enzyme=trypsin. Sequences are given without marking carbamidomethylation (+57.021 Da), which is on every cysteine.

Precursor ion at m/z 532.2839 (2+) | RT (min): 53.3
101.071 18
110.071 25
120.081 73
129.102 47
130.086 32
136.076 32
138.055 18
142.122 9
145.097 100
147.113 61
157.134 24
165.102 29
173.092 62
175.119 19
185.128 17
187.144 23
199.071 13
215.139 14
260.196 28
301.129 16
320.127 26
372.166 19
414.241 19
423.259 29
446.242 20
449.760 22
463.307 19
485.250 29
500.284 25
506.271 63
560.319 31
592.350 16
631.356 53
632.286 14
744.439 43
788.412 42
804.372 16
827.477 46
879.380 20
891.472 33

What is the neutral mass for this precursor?
Computed: 1062.553 Da. Method: (m/z − 1.00728) × 2.

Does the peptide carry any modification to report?
Yes, this peptide carries oxidation on M3.

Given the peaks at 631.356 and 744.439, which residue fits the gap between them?
They sit 113.083 apart, and that matches leucine or isoleucine (L/I) (residue mass 113.084).

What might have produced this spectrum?
ATM[Oxidation]LYHALK, high

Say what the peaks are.
- 110.071: imm H
- 129.102: y1-H2O
- 130.086: y1-NH3
- 136.076: imm Y
- 145.097: a2
- 147.113: y1
- 157.134: internal AL-CO
- 173.092: b2
- 185.128: internal AL
- 260.196: y2
- 301.129: internal YH
- 320.127: b3
- 372.166: internal YHA
- 414.241: y7-CH4SO(2+)
- 446.242: y7(2+)
- 485.250: internal LYHA
- 500.284: prec-CH4SO(2+)
- 631.356: y5
- 744.439: y6
- 804.372: b7
- 827.477: y7-CH4SO
- 891.472: y7

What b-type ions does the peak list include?
b2, b3 and b7.

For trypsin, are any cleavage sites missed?
Missed sites: 0.

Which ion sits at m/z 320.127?
The signal at m/z 320.127 is annotated b3: the first 3 residues (ATM), charge 1+.

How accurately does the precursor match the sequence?
0.0 ppm, based on a calculated m/z of 532.2839.